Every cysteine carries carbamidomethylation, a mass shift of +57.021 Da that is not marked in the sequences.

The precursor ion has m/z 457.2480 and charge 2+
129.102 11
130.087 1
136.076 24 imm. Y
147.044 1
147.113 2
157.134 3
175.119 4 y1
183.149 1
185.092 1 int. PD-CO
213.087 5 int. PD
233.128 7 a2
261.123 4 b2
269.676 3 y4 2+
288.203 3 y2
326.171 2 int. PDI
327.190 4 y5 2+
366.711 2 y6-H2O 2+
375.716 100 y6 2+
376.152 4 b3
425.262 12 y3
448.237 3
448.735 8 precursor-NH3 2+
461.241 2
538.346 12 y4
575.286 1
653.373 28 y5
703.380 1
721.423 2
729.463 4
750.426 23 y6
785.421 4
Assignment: YPDIHLR, 99%
Modified residues: none
Theoretical neutral mass: 912.4818 Da
Precursor error: -0.3 ppm
Share of listed intensity explained: 87%
Bonds covered: 6 of 6
Order not shown by the fragments: none

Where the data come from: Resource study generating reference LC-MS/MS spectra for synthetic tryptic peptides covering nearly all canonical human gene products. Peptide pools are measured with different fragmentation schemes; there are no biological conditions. Fragmented using HCD. Source: synthetic peptides.